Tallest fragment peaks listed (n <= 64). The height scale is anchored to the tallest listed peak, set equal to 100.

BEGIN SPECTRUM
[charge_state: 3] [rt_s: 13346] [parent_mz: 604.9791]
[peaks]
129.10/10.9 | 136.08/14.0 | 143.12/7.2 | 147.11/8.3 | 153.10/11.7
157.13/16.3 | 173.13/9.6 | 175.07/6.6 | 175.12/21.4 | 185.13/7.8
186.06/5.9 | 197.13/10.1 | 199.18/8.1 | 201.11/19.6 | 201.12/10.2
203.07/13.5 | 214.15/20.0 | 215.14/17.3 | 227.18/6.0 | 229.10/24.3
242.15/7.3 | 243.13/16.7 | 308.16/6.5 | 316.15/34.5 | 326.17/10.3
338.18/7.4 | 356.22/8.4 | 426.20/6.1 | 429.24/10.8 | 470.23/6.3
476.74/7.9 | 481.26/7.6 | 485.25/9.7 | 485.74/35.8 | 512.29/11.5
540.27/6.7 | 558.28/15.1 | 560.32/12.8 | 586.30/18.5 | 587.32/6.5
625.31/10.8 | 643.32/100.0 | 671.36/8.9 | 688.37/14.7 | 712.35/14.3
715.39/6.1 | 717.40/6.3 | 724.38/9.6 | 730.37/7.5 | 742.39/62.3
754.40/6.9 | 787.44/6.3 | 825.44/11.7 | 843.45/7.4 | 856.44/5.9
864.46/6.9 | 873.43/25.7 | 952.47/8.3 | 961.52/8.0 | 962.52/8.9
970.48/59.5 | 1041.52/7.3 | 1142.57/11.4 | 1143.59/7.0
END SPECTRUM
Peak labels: 175.12 is y1, 338.18 is y2, 485.25 is y3, 586.30 is y4, 643.32 is y5, 742.39 is y6, 873.43 is y7, 970.48 is y8, 485.74 is y8 2+, 1041.52 is y9, 1142.57 is y10, 203.07 is b2, 316.15 is b3, 429.24 is b4, 558.28 is b5, 671.36 is b6, 843.45 is b8, 625.31 is y5-H2O, 724.38 is y6-H2O, 952.47 is y8-H2O, 476.74 is y8-H2O 2+, 540.27 is b5-H2O, 754.40 is b7-H2O, 825.44 is b8-H2O, 175.07 is a2, 197.13 is internal-IT-H2O, 199.18 is internal-LL-CO, 201.11 is internal-PM-CO, 215.14 is internal-IT, 227.18 is internal-LL, 229.10 is internal-PM, 243.13 is internal-LE, 356.22 is internal-LLE, 136.08 is immonium Y
Peptide call: SDLLEITAPMVGTFYR - secure, 99%
Mods: none
Molecular formula: C82H129N19O25S
Theoretical neutral mass: 1811.9128 Da
Error: +1.5 ppm
Share of listed intensity explained: 70%
Backbone bonds with an ion: 14 of 15
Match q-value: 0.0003
Precursor neutral mass: 1811.915 Da

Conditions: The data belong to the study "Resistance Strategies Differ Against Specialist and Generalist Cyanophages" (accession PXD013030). Experimental condition: organism: Synechococcus; treatment: cyanophage infection. The digest was prepared with trypsin. Instrument: Q Exactive (fragmentation by HCD).